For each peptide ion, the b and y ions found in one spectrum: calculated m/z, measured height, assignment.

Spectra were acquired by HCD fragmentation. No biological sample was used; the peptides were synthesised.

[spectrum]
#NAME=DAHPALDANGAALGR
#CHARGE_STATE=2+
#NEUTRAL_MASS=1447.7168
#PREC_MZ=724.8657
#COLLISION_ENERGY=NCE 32
175.119[2] [y1] / 232.140[2] [y2] / 324.130[48] [b3] / 345.224[1] [y3] / 416.262[1] [y4]
421.183[1] [b4] / 492.220[3] [b5] / 544.320[3] [y6] / 563.304[12] [y12++] / 605.304[2] [b6]
631.834[9] [y13++] / 658.363[3] [y7] / 667.352[2] [y14++] / 720.331[2] [b7] / 729.400[17] [y8]
844.427[11] [y9] / 957.511[9] [y10] / 1028.548[11] [y11] / 1125.601[100] [y12]

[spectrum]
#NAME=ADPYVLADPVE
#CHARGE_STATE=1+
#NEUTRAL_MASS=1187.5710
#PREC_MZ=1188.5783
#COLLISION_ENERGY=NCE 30
247.129[6] [y2] / 284.124[24] [b3] / 344.182[52] [y3] / 447.187[45] [b4] / 459.209[18] [y4]
530.246[2] [y5] / 546.256[100] [b5] / 643.330[5] [y6] / 659.340[88] [b6] / 730.377[26] [b7]
742.398[2] [y7] / 845.404[9] [b8] / 1002.514[2] [y9]

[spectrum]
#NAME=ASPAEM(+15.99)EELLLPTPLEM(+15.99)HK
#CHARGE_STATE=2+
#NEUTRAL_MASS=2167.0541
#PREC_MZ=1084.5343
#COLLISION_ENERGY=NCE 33
284.172[6] [y2] / 327.166[2] [b4] / 431.207[10] [y3] / 456.209[4] [b5] / 560.250[3] [y4]
603.244[2] [b6] / 732.287[5] [b7] / 770.387[34] [y6] / 861.329[8] [b8] / 871.434[6] [y7]
968.487[100] [y8] / 974.414[14] [b9] / 1005.500[10] [y17++] / 1081.571[40] [y9] / 1087.498[13] [b10]
1194.655[17] [y10] / 1200.582[2] [b11] / 1307.739[9] [y11] / 1436.782[4] [y12] / 1565.824[4] [y13]

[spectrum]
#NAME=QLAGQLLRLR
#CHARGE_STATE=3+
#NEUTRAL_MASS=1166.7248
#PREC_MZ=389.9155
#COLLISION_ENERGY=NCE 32
175.119[11] [y1] / 279.198[2] [y4++] / 288.203[4] [y2] / 335.740[5] [y5++] / 370.208[1] [b4]
399.769[6] [y6++] / 428.280[49] [y7++] / 463.798[100] [y8++] / 520.340[10] [y9++] / 557.388[2] [y4]
670.472[1] [y5]

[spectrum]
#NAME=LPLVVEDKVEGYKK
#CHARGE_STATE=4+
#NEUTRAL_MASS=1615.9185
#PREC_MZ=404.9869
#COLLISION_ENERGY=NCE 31
147.113[39] [y1] / 211.144[77] [b2] / 219.639[2] [y3++] / 248.150[10] [y4++] / 275.208[14] [y2]
284.504[2] [y7+++] / 322.847[20] [y8+++] / 324.228[15] [b3] / 362.205[7] [y6++] / 398.884[2] [y10+++]
423.297[13] [b4] / 426.253[18] [y7++] / 431.906[3] [y11+++] / 438.271[3] [y3] / 469.601[2] [y12+++]
483.766[30] [y8++] / 495.293[27] [y4] / 501.952[32] [y13+++] / 522.365[2] [b5] / 548.288[43] [y9++]
597.822[100] [y10++] / 624.335[32] [y5] / 647.356[58] [y11++] / 703.898[24] [y12++] / 723.404[24] [y6]
851.499[6] [y7] / 966.525[10] [y8] / 1095.568[13] [y9] / 1194.636[5] [y10]

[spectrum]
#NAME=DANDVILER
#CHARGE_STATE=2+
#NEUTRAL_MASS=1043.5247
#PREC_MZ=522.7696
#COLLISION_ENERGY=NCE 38
175.119[38] [y1] / 187.071[25] [b2] / 301.114[10] [b3] / 304.162[14] [y2] / 416.141[16] [b4]
417.246[44] [y3] / 515.210[2] [b5] / 530.330[100] [y4] / 629.398[52] [y5] / 744.425[42] [y6]
858.468[34] [y7]

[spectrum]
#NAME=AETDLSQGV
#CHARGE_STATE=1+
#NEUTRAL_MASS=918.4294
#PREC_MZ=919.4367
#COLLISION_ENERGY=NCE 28
118.086[4] [y1] / 175.108[2] [y2] / 201.087[42] [b2] / 302.135[18] [b3] / 303.166[40] [y3]
390.198[51] [y4] / 417.162[90] [b4] / 503.282[17] [y5] / 530.246[100] [b5] / 617.278[58] [b6]
618.309[5] [y6] / 719.357[11] [y7] / 745.336[31] [b7] / 802.358[29] [b8]

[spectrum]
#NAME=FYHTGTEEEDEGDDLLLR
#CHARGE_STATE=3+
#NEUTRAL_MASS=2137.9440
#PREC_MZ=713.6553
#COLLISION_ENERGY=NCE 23
175.119[13] [y1] / 288.203[17] [y2] / 401.287[25] [y3] / 418.682[5] [b7++] / 448.198[4] [b3]
483.204[13] [b8++] / 514.371[10] [y4] / 523.262[8] [y9++] / 547.725[21] [b9++] / 605.238[44] [b10++]
629.398[22] [y5] / 669.760[26] [b11++] / 698.270[11] [b12++] / 707.315[9] [b6] / 744.425[21] [y6]
755.784[7] [b13++] / 801.446[100] [y7] / 813.297[14] [b14++] / 836.357[14] [b7] / 869.839[6] [b15++]
914.913[3] [y16++] / 926.381[4] [b16++] / 930.489[22] [y8] / 965.400[20] [b8] / 982.923[3] [b17++]
1045.516[29] [y9] / 1094.443[19] [b9] / 1174.559[9] [y10] / 1209.469[15] [b10]

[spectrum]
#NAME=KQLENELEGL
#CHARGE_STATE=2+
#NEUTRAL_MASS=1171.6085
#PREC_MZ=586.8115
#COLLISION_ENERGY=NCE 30
132.102[52] [y1] / 189.123[100] [y2] / 257.161[3] [b2] / 318.166[10] [y3] / 370.245[11] [b3]
371.690[11] [b6++] / 428.232[2] [b7++] / 431.250[3] [y4] / 492.753[2] [b8++] / 499.287[11] [b4]
521.264[3] [b9++] / 560.293[2] [y5] / 613.330[10] [b5] / 742.373[58] [b6] / 855.457[44] [b7]
984.500[52] [b8] / 1041.521[19] [b9]

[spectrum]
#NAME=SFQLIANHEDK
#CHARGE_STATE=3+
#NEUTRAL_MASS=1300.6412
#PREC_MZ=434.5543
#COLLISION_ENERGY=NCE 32
147.113[31] [y1] / 235.108[44] [b2] / 262.140[31] [y2] / 264.624[3] [y4++] / 321.646[3] [y5++]
357.164[25] [y6++] / 363.166[22] [b3] / 391.182[12] [y3] / 413.706[31] [y7++] / 528.241[25] [y4]
642.284[34] [y5] / 713.321[100] [y6] / 826.405[56] [y7]